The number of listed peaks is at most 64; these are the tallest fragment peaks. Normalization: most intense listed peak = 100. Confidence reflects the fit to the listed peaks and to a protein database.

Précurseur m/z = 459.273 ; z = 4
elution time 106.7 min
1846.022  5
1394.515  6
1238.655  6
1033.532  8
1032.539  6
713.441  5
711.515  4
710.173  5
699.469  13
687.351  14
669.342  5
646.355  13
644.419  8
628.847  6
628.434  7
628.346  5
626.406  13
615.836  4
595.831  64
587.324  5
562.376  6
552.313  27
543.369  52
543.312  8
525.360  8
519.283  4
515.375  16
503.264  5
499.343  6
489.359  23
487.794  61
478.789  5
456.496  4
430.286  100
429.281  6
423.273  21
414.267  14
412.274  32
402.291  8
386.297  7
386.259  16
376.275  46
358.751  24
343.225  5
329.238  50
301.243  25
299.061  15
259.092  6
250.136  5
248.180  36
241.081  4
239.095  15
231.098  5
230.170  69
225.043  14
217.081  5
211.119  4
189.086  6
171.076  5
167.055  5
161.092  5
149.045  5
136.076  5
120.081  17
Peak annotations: 161.092 -> internal TS-CO; 171.076 -> internal TS-H2O; 189.086 -> internal TS; 217.081 -> internal SE; 230.170 -> tag ion; 231.098 -> internal EE-CO; 241.081 -> internal EE-H2O; 259.092 -> internal EE; 301.243 -> a1; 329.238 -> b1; 358.751 -> y4 2+; 376.275 -> y1; 402.291 -> a2; 412.274 -> b2-H2O; 414.267 -> y5-H2O 2+; 423.273 -> y5 2+; 430.286 -> b2; 478.789 -> y6-H2O 2+; 487.794 -> y6 2+; 489.359 -> y2; 515.375 -> a3; 525.360 -> b3-H2O; 543.312 -> y7-H2O 2+; 543.369 -> b3; 552.313 -> y7 2+; 587.324 -> y8-NH3 2+; 595.831 -> y8 2+; 626.406 -> b4-H2O; 628.434 -> y3-NH3; 644.419 -> b4; 646.355 -> y9 2+; 699.469 -> y4-NH3; 713.441 -> b5-H2O
Proposed peptides:
1. [TMT6plex]-VTLTSEEEARLK[TMT6plex] [99%]
Mods: a TMT 6/10/11-plex tag on the N-terminus and a TMT 6/10/11-plex tag on K12 | Calculated mass: 1833.0613 Da | Bond coverage: 10 of 11 | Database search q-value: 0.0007 | Protein match: L-lactate dehydrogenase A chain (LDHA, P00338) | Position in protein: 306-317 | Measured neutral mass: 1833.063 Da | Residues the ladder does not order: A9-R10

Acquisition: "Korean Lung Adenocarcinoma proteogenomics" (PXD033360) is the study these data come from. Taxon: Homo sapiens. Peptides were produced with trypsin as the protease. Recorded with HCD fragmentation (instrument: Q Exactive).